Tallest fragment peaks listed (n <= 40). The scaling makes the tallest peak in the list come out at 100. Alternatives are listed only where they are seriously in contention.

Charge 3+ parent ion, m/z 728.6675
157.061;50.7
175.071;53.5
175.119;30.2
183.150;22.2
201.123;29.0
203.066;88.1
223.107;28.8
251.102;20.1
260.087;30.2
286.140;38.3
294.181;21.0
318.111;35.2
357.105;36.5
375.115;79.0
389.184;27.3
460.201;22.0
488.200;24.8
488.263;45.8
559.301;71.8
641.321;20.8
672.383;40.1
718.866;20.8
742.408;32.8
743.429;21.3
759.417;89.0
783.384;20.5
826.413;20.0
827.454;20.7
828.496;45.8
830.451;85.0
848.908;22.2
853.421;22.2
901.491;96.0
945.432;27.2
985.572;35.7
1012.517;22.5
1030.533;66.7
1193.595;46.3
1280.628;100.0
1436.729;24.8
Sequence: SDGDLMEGVSYEAASLAGHFK - 99%
Mods: none
Theoretical neutral mass: 2182.9841 Da
Protein: Transketolase (tkt, O67642)
Protein positions: 184-204
Species: Aquifex aeolicus
Precursor neutral mass: 2182.981 Da
Termini: one end was not made by the enzyme
Fragment annotation: 1280.63 = y12, 901.49 = y9, 759.42 = y7, 203.07 = b2, 830.45 = y8, 375.12 = b4, 559.30 = y5, 1030.53 = y10, 175.07 = a2, 1193.60 = y11, 488.26 = y4, 672.38 = y6, 286.14 = GDL internal, 357.11 = b4-18, 318.11 = MEG internal, 260.09 = b3, 201.12 = SL internal, 223.11 = SY-28 internal, 1436.73 = y14, 488.20 = b5, 1012.52 = y10-18, 848.91 = y16(2+), 460.20 = a5, 294.18 = y2, 718.87 = y14(2+), 783.38 = y15(2+), 251.10 = SY internal

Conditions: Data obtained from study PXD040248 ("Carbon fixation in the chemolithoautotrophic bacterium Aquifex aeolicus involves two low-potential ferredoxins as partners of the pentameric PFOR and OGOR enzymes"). Origin (species): Aquifex aeolicus. Sample conditions: strain: VF5; material: cells; medium: SME mineral medium with thiosulfate under H2/CO2; time: late exponential phase; extract: total protein extract (5% SDS), S-Trap digestion. The peptides come from proteins digested with trypsin. Recorded with HCD fragmentation (instrument: Q Exactive).